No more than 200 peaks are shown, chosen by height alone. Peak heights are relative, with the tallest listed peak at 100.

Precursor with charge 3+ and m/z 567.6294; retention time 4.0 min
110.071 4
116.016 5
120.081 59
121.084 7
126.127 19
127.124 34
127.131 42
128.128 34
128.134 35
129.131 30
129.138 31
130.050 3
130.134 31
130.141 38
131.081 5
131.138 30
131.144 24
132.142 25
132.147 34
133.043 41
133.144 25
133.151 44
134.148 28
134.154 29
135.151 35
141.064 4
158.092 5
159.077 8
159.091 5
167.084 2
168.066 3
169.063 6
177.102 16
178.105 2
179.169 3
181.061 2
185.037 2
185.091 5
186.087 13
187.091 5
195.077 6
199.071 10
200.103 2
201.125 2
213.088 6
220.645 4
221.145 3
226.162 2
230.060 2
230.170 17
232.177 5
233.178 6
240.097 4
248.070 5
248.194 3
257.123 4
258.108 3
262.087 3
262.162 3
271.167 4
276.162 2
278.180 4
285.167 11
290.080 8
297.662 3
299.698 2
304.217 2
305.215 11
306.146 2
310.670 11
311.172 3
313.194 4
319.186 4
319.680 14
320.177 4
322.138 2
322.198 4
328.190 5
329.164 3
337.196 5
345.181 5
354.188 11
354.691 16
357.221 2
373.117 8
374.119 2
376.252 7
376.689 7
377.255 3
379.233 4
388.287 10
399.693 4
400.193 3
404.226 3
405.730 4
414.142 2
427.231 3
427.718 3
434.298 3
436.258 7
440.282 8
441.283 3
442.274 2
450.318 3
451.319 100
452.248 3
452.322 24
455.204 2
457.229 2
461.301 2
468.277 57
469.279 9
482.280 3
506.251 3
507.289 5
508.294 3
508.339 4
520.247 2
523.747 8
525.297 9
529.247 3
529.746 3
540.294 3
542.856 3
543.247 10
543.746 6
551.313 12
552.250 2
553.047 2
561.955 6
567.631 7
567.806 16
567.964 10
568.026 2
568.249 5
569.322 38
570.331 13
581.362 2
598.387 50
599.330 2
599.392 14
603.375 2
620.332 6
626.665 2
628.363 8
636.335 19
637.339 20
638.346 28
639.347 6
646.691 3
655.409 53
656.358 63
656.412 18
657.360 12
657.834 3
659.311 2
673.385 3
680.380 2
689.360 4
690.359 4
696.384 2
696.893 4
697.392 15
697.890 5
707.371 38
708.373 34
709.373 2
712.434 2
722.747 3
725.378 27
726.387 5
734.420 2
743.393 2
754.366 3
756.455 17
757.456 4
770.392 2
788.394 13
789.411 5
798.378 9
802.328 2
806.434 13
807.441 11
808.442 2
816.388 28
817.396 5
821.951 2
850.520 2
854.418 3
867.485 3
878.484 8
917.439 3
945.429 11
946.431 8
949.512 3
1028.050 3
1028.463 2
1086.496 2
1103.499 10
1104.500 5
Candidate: (+304.21)-YTSC(+57.02)ETGFK(+304.21)
Match probability: 99%
Mods: a TMTpro tag on the N-terminus, carbamidomethylation on C4 and a TMTpro tag on K9; Molecular formula: C63[13C]14H119N13[15N]4O23S; Theoretical neutral mass: 1699.8737 Da; Mass error: -4.3 ppm; Explained intensity: 65%; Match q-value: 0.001
Peak assignments: immonium F at 120.081, immonium F 13C at 121.084, reporter at 126.127, reporter at 127.124, reporter at 127.131, reporter at 128.128, reporter at 128.134, reporter at 129.131, reporter at 129.138, reporter at 130.134, reporter at 130.141, int. TG-CO at 131.081, reporter at 131.138, reporter at 131.144, reporter at 132.142, reporter at 132.147, immonium C(cam) at 133.043, reporter at 133.144, reporter at 133.151, reporter at 134.148, reporter at 134.154, reporter at 135.151, int. TG-H2O at 141.064, int. TG at 159.077, y1^2 at 226.162, int. SC(+57.02)-H2O at 230.060, int. SC(+57.02) at 248.070, int. C(+57.02)E-CO at 262.087, int. C(+57.02)E at 290.080, y2^2 at 299.698, tag ion at 305.215, int. TGF at 306.146, a1 at 440.282, a1 13C at 441.283, y1 at 451.319, y1 13C at 452.322, b1 at 468.277, b1 13C at 469.279, b2-H2O at 551.313, precursor-NH3^3 at 561.955, precursor^3 at 567.631, precursor^3 13C at 567.964, b2 at 569.322, y2-NH3 at 581.362, y2 at 598.387, y2 13C at 599.392, a3 at 628.363, b3-H2O at 638.346, b3-H2O 13C at 639.347, y3 at 655.409, b3 at 656.358, y3 13C at 656.412, b3 13C at 657.360, y4 at 756.455, y4 13C at 757.456, a4 at 788.394, b4-H2O at 798.378, b4 at 816.388, b4 13C at 817.396, y5-H2O at 867.485, a5 at 917.439, b5 at 945.429, b5 13C at 946.431, b6-H2O at 1028.463, b7 at 1103.499, b7 13C at 1104.500

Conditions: Species of origin: Homo sapiens. Experimental condition: run type: fraction series; material: spinal cord tissue; extract: high-pH reversed-phase peptide fraction; fraction: 86. For digestion, trypsin was used. Instrument and fragmentation method: Orbitrap Astral, HCD.